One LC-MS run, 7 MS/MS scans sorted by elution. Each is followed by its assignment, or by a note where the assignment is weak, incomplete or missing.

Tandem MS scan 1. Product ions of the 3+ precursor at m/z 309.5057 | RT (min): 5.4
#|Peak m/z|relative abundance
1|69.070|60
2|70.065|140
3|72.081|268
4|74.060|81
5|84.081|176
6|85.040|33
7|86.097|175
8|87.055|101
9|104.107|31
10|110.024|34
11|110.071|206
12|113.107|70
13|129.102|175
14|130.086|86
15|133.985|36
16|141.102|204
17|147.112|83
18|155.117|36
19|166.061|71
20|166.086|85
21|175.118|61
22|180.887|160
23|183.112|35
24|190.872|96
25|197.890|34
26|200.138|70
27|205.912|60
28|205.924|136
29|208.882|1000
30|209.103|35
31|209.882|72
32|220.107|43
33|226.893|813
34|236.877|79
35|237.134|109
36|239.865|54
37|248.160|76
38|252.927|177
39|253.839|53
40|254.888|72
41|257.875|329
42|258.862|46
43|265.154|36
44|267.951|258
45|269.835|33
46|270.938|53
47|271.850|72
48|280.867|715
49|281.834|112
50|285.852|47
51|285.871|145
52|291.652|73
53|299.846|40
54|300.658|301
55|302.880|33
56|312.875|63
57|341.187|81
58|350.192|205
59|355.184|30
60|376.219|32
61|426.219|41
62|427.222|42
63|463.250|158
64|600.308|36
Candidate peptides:
* NLVHSGATK: very strong
Matched peaks:
ion	m/z
y1	147.112
y1++	74.060
y2	248.160
y4	376.219
y5	463.250
y6	600.308
y6++	300.658
y7++	350.192
y1-H2O	129.102
y1-NH3	130.086
y6-H2O++	291.652
y7-H2O++	341.187
a1	87.055
a2	200.138
imm. V	72.081
imm. K-NH3	84.081
imm. L/I	86.097
imm. H	110.071

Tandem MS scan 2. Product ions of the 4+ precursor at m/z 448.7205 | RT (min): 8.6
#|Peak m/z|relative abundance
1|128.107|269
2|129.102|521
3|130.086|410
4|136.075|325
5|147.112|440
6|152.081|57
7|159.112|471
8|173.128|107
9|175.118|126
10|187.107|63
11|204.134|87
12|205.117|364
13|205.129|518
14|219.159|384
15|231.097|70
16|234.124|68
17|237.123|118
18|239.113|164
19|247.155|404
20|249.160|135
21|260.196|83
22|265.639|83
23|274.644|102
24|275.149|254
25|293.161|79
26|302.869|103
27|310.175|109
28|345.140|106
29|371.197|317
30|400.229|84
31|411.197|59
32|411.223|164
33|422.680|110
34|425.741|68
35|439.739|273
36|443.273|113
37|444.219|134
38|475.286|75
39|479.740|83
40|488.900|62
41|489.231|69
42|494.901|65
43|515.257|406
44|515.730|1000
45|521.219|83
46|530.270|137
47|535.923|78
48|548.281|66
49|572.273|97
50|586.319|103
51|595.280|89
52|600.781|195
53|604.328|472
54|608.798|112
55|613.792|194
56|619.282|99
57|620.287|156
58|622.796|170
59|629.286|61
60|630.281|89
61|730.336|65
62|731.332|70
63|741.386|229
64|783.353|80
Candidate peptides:
* SVGRDDREDITHTYK: very strong
Matched peaks:
ion	m/z
y1	147.112
y2	310.175
y3	411.223
y4	548.281
y4++	274.644
y13+++	535.923
b2	187.107
b4	400.229
b5	515.257
b6	630.281
b9++	515.730
b10++	572.273
b11++	622.796
b13+++	494.901
y1-H2O	129.102
y1-NH3	130.086
y4-H2O	530.270
y4-H2O++	265.639
b11-H2O++	613.792
a2	159.112
precursor-H2O++++	444.219
imm. Y	136.075

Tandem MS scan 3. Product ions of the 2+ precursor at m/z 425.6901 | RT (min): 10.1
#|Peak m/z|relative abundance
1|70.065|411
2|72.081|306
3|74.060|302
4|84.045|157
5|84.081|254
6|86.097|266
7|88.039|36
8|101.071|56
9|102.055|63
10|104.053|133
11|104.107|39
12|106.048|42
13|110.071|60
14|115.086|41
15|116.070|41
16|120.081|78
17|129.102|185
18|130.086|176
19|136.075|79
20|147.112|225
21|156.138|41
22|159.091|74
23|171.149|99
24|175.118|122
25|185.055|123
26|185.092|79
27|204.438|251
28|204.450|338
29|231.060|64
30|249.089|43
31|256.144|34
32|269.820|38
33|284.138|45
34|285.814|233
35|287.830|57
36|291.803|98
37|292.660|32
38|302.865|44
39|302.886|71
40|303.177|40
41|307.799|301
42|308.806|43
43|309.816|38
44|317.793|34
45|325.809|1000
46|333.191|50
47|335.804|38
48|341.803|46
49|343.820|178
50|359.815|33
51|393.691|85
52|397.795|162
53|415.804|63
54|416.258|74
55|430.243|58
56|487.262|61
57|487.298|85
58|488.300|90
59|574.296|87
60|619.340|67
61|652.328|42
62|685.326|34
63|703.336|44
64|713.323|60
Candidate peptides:
* M[+15.9949]ESGPWK: very strong
Matched peaks:
ion	m/z
y1	147.112
y2	333.191
y3	430.243
y4	487.262
y5	574.296
y6	703.336
y1-H2O	129.102
y1-NH3	130.086
y6-H2O	685.326
a2	249.089
precursor-CH4SO++	393.691
imm. P	70.065
imm. E-H2O	84.045
imm. K-NH3	84.081
imm. E	102.055
imm. M	104.053
imm. W	159.091

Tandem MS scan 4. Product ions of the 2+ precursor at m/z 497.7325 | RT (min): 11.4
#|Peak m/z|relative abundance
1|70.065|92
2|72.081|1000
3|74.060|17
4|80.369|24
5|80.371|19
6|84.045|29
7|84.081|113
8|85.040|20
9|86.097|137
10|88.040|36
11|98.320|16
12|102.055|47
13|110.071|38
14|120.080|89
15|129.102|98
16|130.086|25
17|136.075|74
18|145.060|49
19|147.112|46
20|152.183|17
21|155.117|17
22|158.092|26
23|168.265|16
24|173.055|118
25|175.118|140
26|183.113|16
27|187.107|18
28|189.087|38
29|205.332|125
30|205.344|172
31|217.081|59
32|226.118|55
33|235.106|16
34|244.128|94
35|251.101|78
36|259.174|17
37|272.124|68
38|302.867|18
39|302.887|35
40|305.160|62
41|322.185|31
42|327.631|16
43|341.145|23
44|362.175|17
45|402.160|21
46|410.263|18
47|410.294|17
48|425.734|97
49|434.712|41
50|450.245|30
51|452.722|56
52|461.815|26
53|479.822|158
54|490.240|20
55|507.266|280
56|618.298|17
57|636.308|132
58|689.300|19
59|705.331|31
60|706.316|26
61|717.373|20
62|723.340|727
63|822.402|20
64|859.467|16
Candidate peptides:
* DGVSEGQFR: very strong
Matched peaks:
ion	m/z
y1	175.118
y2	322.185
y3	450.245
y4	507.266
y5	636.308
y6	723.340
y6++	362.175
y7	822.402
b2	173.055
b3	272.124
y1-NH3	158.092
y2-NH3	305.160
y4-NH3	490.240
y5-H2O	618.298
y6-H2O	705.331
y6-NH3	706.316
b4-H2O	341.145
a1	88.040
a2	145.060
a3	244.128
internal VS	187.107
internal SE-CO	189.087
internal SE	217.081
internal SEGQ	402.160
imm. V	72.081
imm. E-H2O	84.045
imm. E	102.055
imm. F	120.080

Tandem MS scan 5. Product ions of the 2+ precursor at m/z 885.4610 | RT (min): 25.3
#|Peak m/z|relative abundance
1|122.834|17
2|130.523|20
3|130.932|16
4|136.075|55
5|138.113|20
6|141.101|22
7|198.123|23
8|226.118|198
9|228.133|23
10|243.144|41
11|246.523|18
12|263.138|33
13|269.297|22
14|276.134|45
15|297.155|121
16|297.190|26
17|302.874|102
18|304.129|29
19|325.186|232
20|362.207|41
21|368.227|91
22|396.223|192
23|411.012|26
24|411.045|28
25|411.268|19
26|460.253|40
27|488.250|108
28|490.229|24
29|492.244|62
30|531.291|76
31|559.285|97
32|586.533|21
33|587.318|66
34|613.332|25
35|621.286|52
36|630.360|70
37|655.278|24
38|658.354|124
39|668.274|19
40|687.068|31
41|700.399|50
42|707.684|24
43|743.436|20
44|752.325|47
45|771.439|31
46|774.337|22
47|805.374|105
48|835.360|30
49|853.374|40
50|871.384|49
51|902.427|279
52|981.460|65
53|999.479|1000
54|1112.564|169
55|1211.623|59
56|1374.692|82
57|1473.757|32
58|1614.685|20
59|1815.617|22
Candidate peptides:
* APQVYVLPPPAEEMTK: strong
Matched peaks:
ion	m/z
y7	805.374
y8	902.427
y9	999.479
y10	1112.564
y11	1211.623
y12	1374.692
y13	1473.757
b3	297.155
b4	396.223
b5	559.285
b6	658.354
b7	771.439
y4-H2O	490.229
y9-H2O	981.460
a2	141.101
a4	368.227
a5	531.291
a6	630.360
internal PQ-CO	198.123
internal PQ	226.118
internal QV	228.133
internal VY	263.138
internal PQV	325.186
internal VYV	362.207
internal PQVY	488.250
internal PPPAE	492.244
internal PQVYV	587.318
internal PPPAEE	621.286
internal PPAEEM	655.278
internal PQVYVL	700.399
imm. Y	136.075

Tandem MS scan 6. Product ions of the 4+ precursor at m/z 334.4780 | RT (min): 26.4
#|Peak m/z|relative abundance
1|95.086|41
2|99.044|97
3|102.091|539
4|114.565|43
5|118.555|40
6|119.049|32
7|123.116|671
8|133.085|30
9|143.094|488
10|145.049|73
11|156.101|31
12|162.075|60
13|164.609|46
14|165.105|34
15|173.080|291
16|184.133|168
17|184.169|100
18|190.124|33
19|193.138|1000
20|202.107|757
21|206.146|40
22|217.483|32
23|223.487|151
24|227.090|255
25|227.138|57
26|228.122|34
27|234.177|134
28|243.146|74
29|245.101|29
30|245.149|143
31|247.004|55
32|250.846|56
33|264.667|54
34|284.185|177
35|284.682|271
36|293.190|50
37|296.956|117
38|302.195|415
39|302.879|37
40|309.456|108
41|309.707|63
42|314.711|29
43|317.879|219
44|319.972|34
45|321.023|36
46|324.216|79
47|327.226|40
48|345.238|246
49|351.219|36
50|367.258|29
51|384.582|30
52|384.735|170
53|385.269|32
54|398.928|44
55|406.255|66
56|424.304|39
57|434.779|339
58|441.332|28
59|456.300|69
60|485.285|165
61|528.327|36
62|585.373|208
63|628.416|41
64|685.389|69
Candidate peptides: no reliable match

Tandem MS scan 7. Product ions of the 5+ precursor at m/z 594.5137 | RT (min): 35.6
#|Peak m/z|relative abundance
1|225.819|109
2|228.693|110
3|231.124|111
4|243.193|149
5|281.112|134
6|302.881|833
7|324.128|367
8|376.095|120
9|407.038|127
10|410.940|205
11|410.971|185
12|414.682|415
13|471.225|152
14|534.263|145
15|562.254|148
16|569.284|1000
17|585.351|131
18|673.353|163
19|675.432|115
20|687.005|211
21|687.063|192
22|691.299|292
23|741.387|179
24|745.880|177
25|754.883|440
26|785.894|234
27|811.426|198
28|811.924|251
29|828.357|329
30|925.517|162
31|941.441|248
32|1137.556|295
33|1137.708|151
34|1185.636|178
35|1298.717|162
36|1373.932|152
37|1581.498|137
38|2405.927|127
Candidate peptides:
* EGHPIYPQLRPGYIPIPVLHEGSENR: strong
Matched peaks:
ion	m/z
y5	562.254
y6	691.299
y7	828.357
y7++	414.682
y8	941.441
y8++	471.225
y10	1137.556
y10++	569.284
b3	324.128
b5	534.263
b12++	673.353
b13++	754.883
b14++	811.426
b13-H2O++	745.880
b14++ M+1	811.924

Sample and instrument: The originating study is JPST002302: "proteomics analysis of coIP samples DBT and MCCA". The sample material stems from Mus musculus. Sample details: genotype: wild type; treatment: IgG control pull-down. Protease for the digest: trypsin. The mass spectrometer used was Q Exactive, with HCD as the fragmentation method.